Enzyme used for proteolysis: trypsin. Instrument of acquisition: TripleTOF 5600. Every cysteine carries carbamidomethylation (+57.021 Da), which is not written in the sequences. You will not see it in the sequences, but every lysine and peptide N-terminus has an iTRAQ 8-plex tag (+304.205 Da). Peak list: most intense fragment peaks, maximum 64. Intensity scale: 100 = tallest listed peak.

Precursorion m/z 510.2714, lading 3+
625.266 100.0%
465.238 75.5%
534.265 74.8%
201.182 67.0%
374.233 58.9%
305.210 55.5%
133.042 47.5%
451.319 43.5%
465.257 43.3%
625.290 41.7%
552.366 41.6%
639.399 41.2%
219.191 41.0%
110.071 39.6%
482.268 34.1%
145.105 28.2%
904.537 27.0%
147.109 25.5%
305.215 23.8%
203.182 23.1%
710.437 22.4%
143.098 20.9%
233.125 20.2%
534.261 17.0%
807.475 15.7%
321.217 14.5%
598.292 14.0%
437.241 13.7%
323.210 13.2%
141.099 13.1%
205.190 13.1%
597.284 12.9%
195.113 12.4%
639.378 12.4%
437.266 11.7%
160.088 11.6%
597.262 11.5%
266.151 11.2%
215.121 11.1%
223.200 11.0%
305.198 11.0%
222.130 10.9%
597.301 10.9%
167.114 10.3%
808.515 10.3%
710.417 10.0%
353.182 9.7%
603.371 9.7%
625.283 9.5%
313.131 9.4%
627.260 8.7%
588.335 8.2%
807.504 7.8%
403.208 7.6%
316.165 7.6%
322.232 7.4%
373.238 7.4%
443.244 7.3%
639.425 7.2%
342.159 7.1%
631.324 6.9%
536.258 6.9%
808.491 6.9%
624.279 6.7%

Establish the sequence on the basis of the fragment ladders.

The precursor at m/z 510.2714 with charge 3+ has a neutral mass of 1527.792 Da.

The y ions, taken from the C-terminus, build up from water plus a proton (19.018):
y1 451.319: +432.301 = K(+304.21)
y2 552.366: +101.047 = T
y3 639.399: +87.033 = S
y4 710.437: +71.038 = A
y5 807.475: +97.038 = P
y6 904.537: +97.062 = P
From the last y ion to the whole peptide (MH+): 624.26 = perhaps C(+57.02) + C(+57.02), after taking off the terminal +304.21

b series, read from the N-terminus, starting from a proton (1.007):
b1 465.238: +464.231 = C(+57.02) with the terminal +304.21
b2 625.266: +160.028 = C(+57.02)

The sequence assigned to this spectrum is CCPPASTK, and its computed mass is 1527.800 Da.

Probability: 99%
Interpreted peaks:
133.042,Imm-C(cam)
266.151,internal PPA
305.210,whole tag
353.182,internal PPAS
437.241,a1
451.319,y1
465.238,b1
552.366,y2
597.284,a2
625.266,b2
639.399,y3
710.437,y4
807.475,y5
904.537,y6